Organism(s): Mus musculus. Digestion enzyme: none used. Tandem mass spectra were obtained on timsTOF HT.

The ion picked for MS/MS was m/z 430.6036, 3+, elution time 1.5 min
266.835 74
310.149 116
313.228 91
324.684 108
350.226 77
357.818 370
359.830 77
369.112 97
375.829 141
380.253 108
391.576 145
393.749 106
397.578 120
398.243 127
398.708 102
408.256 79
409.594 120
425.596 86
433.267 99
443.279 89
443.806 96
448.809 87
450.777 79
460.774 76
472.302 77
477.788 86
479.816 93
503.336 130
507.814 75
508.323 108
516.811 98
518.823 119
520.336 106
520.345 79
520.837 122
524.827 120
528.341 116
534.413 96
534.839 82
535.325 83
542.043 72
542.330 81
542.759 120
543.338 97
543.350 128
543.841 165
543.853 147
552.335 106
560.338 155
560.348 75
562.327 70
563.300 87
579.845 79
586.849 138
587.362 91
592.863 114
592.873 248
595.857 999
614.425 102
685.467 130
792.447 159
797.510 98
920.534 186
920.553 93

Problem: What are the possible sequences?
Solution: VAAKKTKKSLES (probable)

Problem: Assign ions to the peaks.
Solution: 563.300 y5+, 792.447 y7+, 920.534 y8+, 460.774 y8++, 524.827 y9++, 560.338 y10++, 595.857 y11++, 528.341 b10++, 592.873 b11++, 586.849 y11-H2O++

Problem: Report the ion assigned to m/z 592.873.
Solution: m/z 592.873 is identified as b11++, representing the first 11 residues (VAAKKTKKSLE), charge 2+.

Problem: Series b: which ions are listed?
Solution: b10 and b11.

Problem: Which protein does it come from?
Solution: Large ribosomal subunit protein eL30 (Rpl30, P62889), residues 2 to 13.

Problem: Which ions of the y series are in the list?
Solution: y5, y7, y8, y9, y10 and y11.